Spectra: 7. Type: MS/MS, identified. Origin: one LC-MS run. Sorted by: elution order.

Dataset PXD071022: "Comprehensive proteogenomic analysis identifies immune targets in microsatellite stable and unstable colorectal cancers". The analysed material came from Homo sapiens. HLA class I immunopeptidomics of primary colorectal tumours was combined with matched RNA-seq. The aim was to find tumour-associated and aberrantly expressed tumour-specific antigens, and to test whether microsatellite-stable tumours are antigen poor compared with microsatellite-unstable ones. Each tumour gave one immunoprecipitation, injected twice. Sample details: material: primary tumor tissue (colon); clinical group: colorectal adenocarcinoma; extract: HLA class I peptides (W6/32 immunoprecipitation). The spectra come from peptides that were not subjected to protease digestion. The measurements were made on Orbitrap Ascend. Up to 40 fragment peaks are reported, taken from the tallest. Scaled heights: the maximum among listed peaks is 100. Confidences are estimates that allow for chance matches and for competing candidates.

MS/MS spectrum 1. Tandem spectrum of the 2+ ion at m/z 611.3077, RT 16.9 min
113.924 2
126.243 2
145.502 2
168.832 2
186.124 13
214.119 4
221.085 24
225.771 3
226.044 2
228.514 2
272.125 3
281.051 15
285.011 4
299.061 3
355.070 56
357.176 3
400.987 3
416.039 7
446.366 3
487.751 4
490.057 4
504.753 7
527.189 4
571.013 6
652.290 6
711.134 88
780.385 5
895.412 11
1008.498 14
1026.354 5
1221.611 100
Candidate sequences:
1) NVIDKDTSSSR - probable
Peak annotations:
113.924 2 ?
126.243 2 ?
145.502 2 ?
168.832 2 ?
186.124 13 a2
214.119 4 b2
221.085 24 ?
225.771 3 ?
226.044 2 ?
228.514 2 ?
272.125 3 ?
281.051 15 ?
285.011 4 ?
299.061 3 ?
355.070 56 ?
357.176 3 ?
400.987 3 ?
416.039 7 ?
446.366 3 ?
487.751 4 ?
490.057 4 ?
504.753 7 y9^2
527.189 4 ?
571.013 6 ?
652.290 6 y6
711.134 88 ?
780.385 5 y7
895.412 11 y8
1008.498 14 y9
1026.354 5 ?
1221.611 100 parent

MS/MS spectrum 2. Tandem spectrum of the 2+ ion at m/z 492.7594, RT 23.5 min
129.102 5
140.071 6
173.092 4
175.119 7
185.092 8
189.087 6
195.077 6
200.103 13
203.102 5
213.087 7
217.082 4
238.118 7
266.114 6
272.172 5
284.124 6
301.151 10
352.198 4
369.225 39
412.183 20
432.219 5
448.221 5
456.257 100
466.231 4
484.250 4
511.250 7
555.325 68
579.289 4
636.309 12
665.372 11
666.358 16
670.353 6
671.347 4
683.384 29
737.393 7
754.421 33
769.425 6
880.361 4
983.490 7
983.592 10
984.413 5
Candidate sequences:
1) ETAQVSPPR - confident
Peak annotations:
129.102 5 ?
140.071 6 ?
173.092 4 int TA
175.119 7 y1
185.092 8 int SP
189.087 6 ?
195.077 6 ?
200.103 13 int AQ
203.102 5 a2
213.087 7 b2-H2O
217.082 4 ?
238.118 7 ?
266.114 6 ?
272.172 5 y2
284.124 6 b3-H2O
301.151 10 int TAQ
352.198 4 y3-NH3
369.225 39 y3
412.183 20 b4-H2O
432.219 5 ?
448.221 5 ?
456.257 100 y4
466.231 4 ?
484.250 4 parent-NH3^2
511.250 7 b5-H2O
555.325 68 y5
579.289 4 ?
636.309 12 ?
665.372 11 y6-H2O
666.358 16 y6-NH3
670.353 6 ?
671.347 4 ?
683.384 29 y6
737.393 7 y7-NH3
754.421 33 y7
769.425 6 ?
880.361 4 ?
983.490 7 ?
983.592 10 ?
984.413 5 ?

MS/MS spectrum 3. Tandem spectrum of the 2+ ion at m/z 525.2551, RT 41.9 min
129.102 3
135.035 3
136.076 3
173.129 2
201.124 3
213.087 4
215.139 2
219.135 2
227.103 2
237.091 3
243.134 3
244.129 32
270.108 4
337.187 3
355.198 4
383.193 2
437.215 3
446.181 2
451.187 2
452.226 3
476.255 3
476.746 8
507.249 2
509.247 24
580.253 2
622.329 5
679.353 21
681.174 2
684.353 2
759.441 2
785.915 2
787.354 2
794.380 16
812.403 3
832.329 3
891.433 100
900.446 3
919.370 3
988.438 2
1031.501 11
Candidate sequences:
1) GTPDGLGGYGR - confident
Peak annotations:
129.102 3 ?
135.035 3 ?
136.076 3 imm Y
173.129 2 ?
201.124 3 ?
213.087 4 int PD
215.139 2 ?
219.135 2 ?
227.103 2 ?
237.091 3 ?
243.134 3 ?
244.129 32 ?
270.108 4 int PDG
337.187 3 ?
355.198 4 ?
383.193 2 int PDGL
437.215 3 y9-H2O^2
446.181 2 ?
451.187 2 ?
452.226 3 y4
476.255 3 ?
476.746 8 ?
507.249 2 ?
509.247 24 y5
580.253 2 ?
622.329 5 y6
679.353 21 y7
681.174 2 ?
684.353 2 ?
759.441 2 ?
785.915 2 ?
787.354 2 ?
794.380 16 y8
812.403 3 ?
832.329 3 ?
891.433 100 y9
900.446 3 ?
919.370 3 ?
988.438 2 ?
1031.501 11 ?

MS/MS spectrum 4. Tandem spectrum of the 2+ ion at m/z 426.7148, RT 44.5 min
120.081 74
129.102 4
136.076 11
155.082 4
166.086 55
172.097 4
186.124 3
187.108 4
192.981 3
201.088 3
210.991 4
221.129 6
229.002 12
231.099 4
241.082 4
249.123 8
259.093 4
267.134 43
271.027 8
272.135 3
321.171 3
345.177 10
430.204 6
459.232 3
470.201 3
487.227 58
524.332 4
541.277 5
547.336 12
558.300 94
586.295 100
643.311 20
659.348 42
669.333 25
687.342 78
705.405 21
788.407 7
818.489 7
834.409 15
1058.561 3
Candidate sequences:
1) RDASGVTF - confident
Peak annotations:
120.081 74 imm F
129.102 4 ?
136.076 11 ?
155.082 4 ?
166.086 55 y1
172.097 4 ?
186.124 3 ?
187.108 4 ?
192.981 3 ?
201.088 3 ?
210.991 4 ?
221.129 6 ?
229.002 12 ?
231.099 4 ?
241.082 4 ?
249.123 8 y2-H2O
259.093 4 ?
267.134 43 y2
271.027 8 ?
272.135 3 b2
321.171 3 ?
345.177 10 int SGVT
430.204 6 b4
459.232 3 a5
470.201 3 b5-NH3
487.227 58 b5
524.332 4 ?
541.277 5 ?
547.336 12 ?
558.300 94 a6
586.295 100 b6
643.311 20 ?
659.348 42 a7
669.333 25 b7-H2O
687.342 78 b7
705.405 21 ?
788.407 7 ?
818.489 7 ?
834.409 15 ?
1058.561 3 ?

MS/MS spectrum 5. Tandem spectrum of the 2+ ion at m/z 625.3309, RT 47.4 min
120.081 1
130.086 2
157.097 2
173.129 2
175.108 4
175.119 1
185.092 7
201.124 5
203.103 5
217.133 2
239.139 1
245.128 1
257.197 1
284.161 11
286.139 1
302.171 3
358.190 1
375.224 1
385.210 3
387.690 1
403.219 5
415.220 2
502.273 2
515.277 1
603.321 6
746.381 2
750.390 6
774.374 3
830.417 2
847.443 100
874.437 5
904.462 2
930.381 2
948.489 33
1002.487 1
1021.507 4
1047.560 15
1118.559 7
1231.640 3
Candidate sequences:
1) TTVTPFTAQQR - confident
Peak annotations:
120.081 1 imm F
130.086 2 ?
157.097 2 ?
173.129 2 int TV-CO
175.108 4 a2
175.119 1 y1
185.092 7 b2-H2O
201.124 5 int TV
203.103 5 b2
217.133 2 int PF-CO
239.139 1 ?
245.128 1 int PF
257.197 1 ?
284.161 11 b3-H2O
286.139 1 ?
302.171 3 b3
358.190 1 ?
375.224 1 a4
385.210 3 b4-H2O
387.690 1 ?
403.219 5 b4
415.220 2 y7-H2O^2
502.273 2 y4
515.277 1 y9-H2O^2
603.321 6 y5
746.381 2 ?
750.390 6 y6
774.374 3 ?
830.417 2 y7-NH3
847.443 100 y7
874.437 5 ?
904.462 2 ?
930.381 2 ?
948.489 33 y8
1002.487 1 ?
1021.507 4 ?
1047.560 15 y9
1118.559 7 ?
1231.640 3 ?

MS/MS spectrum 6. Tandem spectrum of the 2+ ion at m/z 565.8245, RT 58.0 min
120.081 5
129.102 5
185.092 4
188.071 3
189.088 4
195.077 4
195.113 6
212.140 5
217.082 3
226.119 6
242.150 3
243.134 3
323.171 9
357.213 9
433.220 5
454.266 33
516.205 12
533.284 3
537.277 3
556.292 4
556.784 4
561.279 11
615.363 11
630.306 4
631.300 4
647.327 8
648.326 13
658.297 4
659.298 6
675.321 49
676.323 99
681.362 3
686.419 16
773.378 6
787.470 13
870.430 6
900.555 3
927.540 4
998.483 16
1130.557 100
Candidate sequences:
1) ETLTGALAVQK - probable
Peak annotations:
120.081 5 ?
129.102 5 y1-H2O
185.092 4 ?
188.071 3 ?
189.088 4 ?
195.077 4 ?
195.113 6 ?
212.140 5 ?
217.082 3 ?
226.119 6 ?
242.150 3 ?
243.134 3 ?
323.171 9 ?
357.213 9 y3-NH3
433.220 5 ?
454.266 33 ?
516.205 12 ?
533.284 3 ?
537.277 3 ?
556.292 4 ?
556.784 4 ?
561.279 11 ?
615.363 11 ?
630.306 4 ?
631.300 4 ?
647.327 8 ?
648.326 13 ?
658.297 4 ?
659.298 6 ?
675.321 49 ?
676.323 99 ?
681.362 3 ?
686.419 16 y7
773.378 6 ?
787.470 13 y8
870.430 6 ?
900.555 3 y9
927.540 4 ?
998.483 16 ?
1130.557 100 ?
Likely also present: REFQNPPQL (2+), giving 433.220 -> b3 | 454.266 -> y4 | 561.279 -> b4 | 675.321 -> b5

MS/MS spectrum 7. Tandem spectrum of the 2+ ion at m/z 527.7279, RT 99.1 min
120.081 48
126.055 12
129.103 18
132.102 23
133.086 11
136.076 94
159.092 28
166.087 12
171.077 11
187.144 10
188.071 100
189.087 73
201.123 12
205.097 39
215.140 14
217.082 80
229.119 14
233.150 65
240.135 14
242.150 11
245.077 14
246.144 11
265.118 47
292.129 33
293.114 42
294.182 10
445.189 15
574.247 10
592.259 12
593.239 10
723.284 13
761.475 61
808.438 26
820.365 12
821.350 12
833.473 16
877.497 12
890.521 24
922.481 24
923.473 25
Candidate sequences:
1) SELDFGNSW - confident
Peak annotations:
120.081 48 imm F
126.055 12 ?
129.103 18 ?
132.102 23 ?
133.086 11 ?
136.076 94 ?
159.092 28 imm W
166.087 12 ?
171.077 11 ?
187.144 10 ?
188.071 100 ?
189.087 73 a2
201.123 12 ?
205.097 39 y1
215.140 14 ?
217.082 80 b2
229.119 14 ?
233.150 65 ?
240.135 14 ?
242.150 11 ?
245.077 14 ?
246.144 11 ?
265.118 47 ?
292.129 33 y2
293.114 42 ?
294.182 10 ?
445.189 15 b4
574.247 10 b5-H2O
592.259 12 b5
593.239 10 y5-NH3
723.284 13 ?
761.475 61 ?
808.438 26 ?
820.365 12 y7-H2O
821.350 12 y7-NH3
833.473 16 ?
877.497 12 ?
890.521 24 ?
922.481 24 ?
923.473 25 ?